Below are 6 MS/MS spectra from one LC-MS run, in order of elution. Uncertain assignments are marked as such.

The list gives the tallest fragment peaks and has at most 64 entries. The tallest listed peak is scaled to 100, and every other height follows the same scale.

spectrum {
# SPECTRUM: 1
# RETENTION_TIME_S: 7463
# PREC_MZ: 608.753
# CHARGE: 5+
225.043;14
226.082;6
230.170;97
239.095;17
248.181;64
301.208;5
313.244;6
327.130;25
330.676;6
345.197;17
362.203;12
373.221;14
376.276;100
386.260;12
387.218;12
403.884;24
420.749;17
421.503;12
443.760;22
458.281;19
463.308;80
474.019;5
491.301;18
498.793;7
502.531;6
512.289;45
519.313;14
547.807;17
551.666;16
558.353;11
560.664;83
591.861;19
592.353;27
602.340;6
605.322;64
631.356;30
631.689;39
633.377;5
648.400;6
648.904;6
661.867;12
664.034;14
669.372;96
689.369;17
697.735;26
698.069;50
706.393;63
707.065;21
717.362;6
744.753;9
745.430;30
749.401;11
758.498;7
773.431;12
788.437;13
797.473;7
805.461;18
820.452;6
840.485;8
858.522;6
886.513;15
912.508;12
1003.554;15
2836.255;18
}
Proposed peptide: (tmt)-RC(cam)NILHADIK(tmt)PDNILVNESK(tmt) via the M+3 peak (99%)
Modifications: a TMT 6/10/11-plex tag on the N-terminus, carbamidomethylation on C2, a TMT 6/10/11-plex tag on K10 and a TMT 6/10/11-plex tag on K20; Elemental formula: C124[13C]12H229N34[15N]3O38S; Share of listed intensity explained: 67%; Backbone bonds with an ion: 16 of 19; Order not fixed by the main ion series: R1-N3, P11-D12
Peaks accounted for: 376.276 -> y1 | 463.308 -> y2 | 592.353 -> y3 | 706.393 -> y4 | 805.461 -> y5 | 330.676 -> b3++ | 773.431 -> b4 | 387.218 -> b4++ | 886.513 -> b5 | 443.760 -> b5++ | 512.289 -> b6++ | 547.807 -> b7++ | 605.322 -> b8++ | 403.884 -> b8+++ | 661.867 -> b9++ | 840.485 -> b10++ | 560.664 -> b10+++ | 631.356 -> b12+++ | 1003.554 -> b13++ | 669.372 -> b13+++ | 707.065 -> b14+++ | 689.369 -> y4-NH3 | 788.437 -> y5-NH3 | 745.430 -> a4 | 858.522 -> a5 | 327.130 -> internal PDN | 230.170 -> whole tag | 631.689 -> b12+++ M+1

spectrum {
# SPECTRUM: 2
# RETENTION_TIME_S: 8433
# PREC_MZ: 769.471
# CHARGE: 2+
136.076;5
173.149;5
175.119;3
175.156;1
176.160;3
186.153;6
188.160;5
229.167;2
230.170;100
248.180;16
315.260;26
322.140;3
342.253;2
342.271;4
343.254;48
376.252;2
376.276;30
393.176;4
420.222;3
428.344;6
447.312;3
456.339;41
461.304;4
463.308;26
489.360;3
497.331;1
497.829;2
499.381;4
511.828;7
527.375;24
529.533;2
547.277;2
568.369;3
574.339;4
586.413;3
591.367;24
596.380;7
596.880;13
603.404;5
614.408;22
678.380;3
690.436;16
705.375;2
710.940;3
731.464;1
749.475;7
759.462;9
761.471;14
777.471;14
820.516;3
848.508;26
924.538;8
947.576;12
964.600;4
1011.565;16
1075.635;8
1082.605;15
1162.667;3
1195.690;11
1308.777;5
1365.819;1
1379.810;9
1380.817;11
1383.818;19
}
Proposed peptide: (tmt)-LLASYAVQSK(tmt) (99%)
Modifications: a TMT 6/10/11-plex tag on the N-terminus and a TMT 6/10/11-plex tag on K10; Elemental formula: C65[13C]8H122N14[15N]2O19; Share of listed intensity explained: 77%; Backbone bonds with an ion: 9 of 9; Peptide ends: one end was not made by the enzyme; Order not fixed by the main ion series: none
Peaks accounted for: 376.276 -> y1 | 463.308 -> y2 | 591.367 -> y3 | 690.436 -> y4 | 761.471 -> y5 | 924.538 -> y6 | 1011.565 -> y7 | 1082.605 -> y8 | 1195.690 -> y9 | 343.254 -> b1 | 456.339 -> b2 | 527.375 -> b3 | 614.408 -> b4 | 777.471 -> b5 | 848.508 -> b6 | 947.576 -> b7 | 1075.635 -> b8 | 1162.667 -> b9 | 574.339 -> y3-NH3 | 759.462 -> b5-H2O | 315.260 -> a1 | 428.344 -> a2 | 499.381 -> a3 | 586.413 -> a4 | 749.475 -> a5 | 820.516 -> a6 | 322.140 -> internal ASY | 393.176 -> internal ASYA | 136.076 -> immonium Y | 230.170 -> whole tag

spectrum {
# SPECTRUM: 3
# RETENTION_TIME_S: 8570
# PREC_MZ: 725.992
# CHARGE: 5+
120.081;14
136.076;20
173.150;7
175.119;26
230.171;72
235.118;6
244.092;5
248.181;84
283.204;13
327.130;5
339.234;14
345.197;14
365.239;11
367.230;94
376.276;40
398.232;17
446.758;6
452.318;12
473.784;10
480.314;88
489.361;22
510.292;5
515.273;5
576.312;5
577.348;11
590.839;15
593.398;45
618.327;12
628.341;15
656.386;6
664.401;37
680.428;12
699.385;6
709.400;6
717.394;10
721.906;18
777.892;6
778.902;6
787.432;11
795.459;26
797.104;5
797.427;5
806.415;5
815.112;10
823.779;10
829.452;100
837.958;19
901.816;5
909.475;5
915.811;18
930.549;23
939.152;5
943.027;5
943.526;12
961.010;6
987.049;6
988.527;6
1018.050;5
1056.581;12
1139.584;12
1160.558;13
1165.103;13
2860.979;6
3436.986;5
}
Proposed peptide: (tmt)-HLLSDQTDPFNRSPLTMDQIRPNTELK(tmt) via the M+1 peak (98%)
Modifications: a TMT 6/10/11-plex tag on the N-terminus and a TMT 6/10/11-plex tag on K27; Elemental formula: C152[13C]8H260N42[15N]2O49S; Share of listed intensity explained: 62%; Backbone bonds with an ion: 15 of 26; Order not fixed by the main ion series: Q6-D8, F10-S13, P14-L15, Q19-R21, P22-E25
Peaks accounted for: 376.276 -> y1 | 489.361 -> y2 | 930.549 -> y6 | 664.401 -> y9++ | 721.906 -> y10++ | 787.432 -> y11++ | 837.958 -> y12++ | 943.027 -> y14++ | 797.104 -> y18+++ | 829.452 -> y19+++ | 367.230 -> b1 | 480.314 -> b2 | 593.398 -> b3 | 680.428 -> b4 | 795.459 -> b5 | 398.232 -> b5++ | 1139.584 -> b8 | 339.234 -> a1 | 452.318 -> a2 | 244.092 -> internal DQ | 515.273 -> internal PFNR | 120.081 -> immonium F | 230.171 -> whole tag | 943.526 -> y14++ M+1

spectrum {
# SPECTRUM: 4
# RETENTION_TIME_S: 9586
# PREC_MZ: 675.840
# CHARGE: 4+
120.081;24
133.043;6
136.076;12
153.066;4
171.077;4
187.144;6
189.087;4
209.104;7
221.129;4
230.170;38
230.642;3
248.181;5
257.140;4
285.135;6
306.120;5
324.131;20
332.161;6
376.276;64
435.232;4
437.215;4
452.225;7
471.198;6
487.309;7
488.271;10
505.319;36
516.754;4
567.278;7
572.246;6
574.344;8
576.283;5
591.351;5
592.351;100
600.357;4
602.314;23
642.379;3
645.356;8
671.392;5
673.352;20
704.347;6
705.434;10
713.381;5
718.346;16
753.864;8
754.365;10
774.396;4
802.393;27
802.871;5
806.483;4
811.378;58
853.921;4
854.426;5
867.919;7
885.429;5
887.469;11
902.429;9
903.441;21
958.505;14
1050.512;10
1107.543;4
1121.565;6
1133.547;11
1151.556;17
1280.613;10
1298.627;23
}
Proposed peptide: (tmt)-E(-h2o)FNAETFTFHADIC(cam)TLSEK(tmt) (85%); other (15%)
Modifications: a TMT 6/10/11-plex tag on the N-terminus, dehydration on E1, carbamidomethylation on C14 and a TMT 6/10/11-plex tag on K19; Elemental formula: C116[13C]8H184N26[15N]2O37S; Share of listed intensity explained: 79%; Backbone bonds with an ion: 17 of 18; Order not fixed by the main ion series: E1-F2
Peaks accounted for: 376.276 -> y1 | 505.319 -> y2 | 592.351 -> y3 | 705.434 -> y4 | 806.483 -> y5 | 488.271 -> b2 | 602.314 -> b3 | 673.352 -> b4 | 802.393 -> b5 | 903.441 -> b6 | 1050.512 -> b7 | 1151.556 -> b8 | 1298.627 -> b9 | 718.346 -> b10++ | 753.864 -> b11++ | 811.378 -> b12++ | 867.919 -> b13++ | 487.309 -> y2-H2O | 574.344 -> y3-H2O | 885.429 -> b6-H2O | 1133.547 -> b8-H2O | 1280.613 -> b9-H2O | 802.871 -> b12-NH3++ | 645.356 -> a4 | 774.396 -> a5 | 209.104 -> internal HA | 257.140 -> internal FH-CO | 285.135 -> internal FH | 324.131 -> internal HAD | 437.215 -> internal HADI | 471.198 -> internal FHAD | 120.081 -> immonium F | 133.043 -> immonium C(cam) | 230.170 -> whole tag | 754.365 -> b11++ M+1

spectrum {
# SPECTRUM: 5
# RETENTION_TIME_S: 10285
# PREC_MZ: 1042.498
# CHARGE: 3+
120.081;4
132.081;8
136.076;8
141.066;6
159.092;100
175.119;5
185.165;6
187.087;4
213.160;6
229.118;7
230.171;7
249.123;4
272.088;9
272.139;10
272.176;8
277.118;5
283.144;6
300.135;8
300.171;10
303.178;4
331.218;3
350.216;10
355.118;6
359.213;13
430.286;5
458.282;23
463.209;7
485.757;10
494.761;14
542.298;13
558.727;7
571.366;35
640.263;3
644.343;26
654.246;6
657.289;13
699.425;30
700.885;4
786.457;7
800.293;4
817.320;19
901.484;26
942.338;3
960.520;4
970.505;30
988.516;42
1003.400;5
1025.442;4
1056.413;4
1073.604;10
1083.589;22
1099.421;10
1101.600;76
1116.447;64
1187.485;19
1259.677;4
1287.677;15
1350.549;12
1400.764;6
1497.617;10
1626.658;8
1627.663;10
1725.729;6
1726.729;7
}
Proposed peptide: (tmt)-EVIQSDSLWLVEFYAP(ox)WC(cam)GHC(cam)QR (90%)
Modifications: a TMT 6/10/11-plex tag on the N-terminus, oxidation on P16, carbamidomethylation on C18 and carbamidomethylation on C21; Elemental formula: C138[13C]4H206N35[15N]O40S2; Share of listed intensity explained: 86%; Backbone bonds with an ion: 21 of 22; Order not fixed by the main ion series: G19-H20
Peaks accounted for: 175.119 -> y1 | 303.178 -> y2 | 463.209 -> y3 | 657.289 -> y5 | 817.320 -> y6 | 1003.400 -> y7 | 1116.447 -> y8 | 558.727 -> y8++ | 1187.485 -> y9 | 1350.549 -> y10 | 1497.617 -> y11 | 1626.658 -> y12 | 1725.729 -> y13 | 359.213 -> b1 | 458.282 -> b2 | 571.366 -> b3 | 699.425 -> b4 | 786.457 -> b5 | 901.484 -> b6 | 988.516 -> b7 | 1101.600 -> b8 | 1287.677 -> b9 | 1400.764 -> b10 | 640.263 -> y5-NH3 | 800.293 -> y6-NH3 | 1099.421 -> y8-NH3 | 970.505 -> b7-H2O | 1083.589 -> b8-H2O | 331.218 -> a1 | 430.286 -> a2 | 960.520 -> a7 | 1073.604 -> a8 | 1259.677 -> a9 | 185.165 -> internal VI-CO | 213.160 -> internal VI | 229.118 -> internal VE | 249.123 -> internal EF-CO | 272.139 -> internal P(ox)W-CO | 272.176 -> internal LW-CO | 277.118 -> internal EF | 300.135 -> internal P(ox)W | 300.171 -> internal LW | 355.118 -> internal C(cam)GH | 654.246 -> internal P(ox)WC(cam)GH | 120.081 -> immonium F | 136.076 -> immonium Y | 159.092 -> immonium W | 230.171 -> whole tag | 1627.663 -> y12 M+1 | 1726.729 -> y13 M+1

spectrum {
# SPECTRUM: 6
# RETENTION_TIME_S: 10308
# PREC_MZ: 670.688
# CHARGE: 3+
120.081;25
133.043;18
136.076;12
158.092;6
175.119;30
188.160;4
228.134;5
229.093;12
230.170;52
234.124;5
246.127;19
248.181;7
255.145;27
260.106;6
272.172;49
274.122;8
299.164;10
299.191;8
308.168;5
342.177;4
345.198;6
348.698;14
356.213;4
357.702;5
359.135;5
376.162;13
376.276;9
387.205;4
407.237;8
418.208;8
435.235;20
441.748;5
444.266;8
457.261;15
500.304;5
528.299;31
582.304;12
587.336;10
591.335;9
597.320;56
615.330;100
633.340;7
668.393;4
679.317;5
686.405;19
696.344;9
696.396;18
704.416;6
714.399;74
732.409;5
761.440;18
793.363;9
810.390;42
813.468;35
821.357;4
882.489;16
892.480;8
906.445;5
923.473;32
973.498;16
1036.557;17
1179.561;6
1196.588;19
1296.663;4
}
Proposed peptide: (tmt)-DVFLGMFLYEYARR via the M+1 peak (80%); other (20%)
Peaks accounted for: 175.119 -> y1 | 345.198 -> b1 | 444.266 -> b2 | 591.335 -> b3 | 704.416 -> b4 | 761.440 -> b5 | 892.480 -> b6 | 158.092 -> y1-NH3 | 686.405 -> b4-H2O | 120.081 -> immonium F | 136.076 -> immonium Y | 230.170 -> whole tag

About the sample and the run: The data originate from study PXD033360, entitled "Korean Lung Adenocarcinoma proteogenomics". This one is from Homo sapiens. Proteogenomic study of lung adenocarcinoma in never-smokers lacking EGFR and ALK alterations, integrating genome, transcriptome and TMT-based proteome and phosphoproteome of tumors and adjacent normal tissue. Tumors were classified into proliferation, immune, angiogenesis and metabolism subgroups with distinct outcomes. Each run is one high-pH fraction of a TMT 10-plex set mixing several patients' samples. Experimental condition: material: lung tissue; clinical group: never-smoker lung adenocarcinoma without EGFR or ALK alteration; extract: tryptic peptides, high-pH reversed-phase fraction, global proteome; fraction: 3. The proteins underwent trypsin digestion. Spectra were acquired by HCD fragmentation; the instrument was Q Exactive.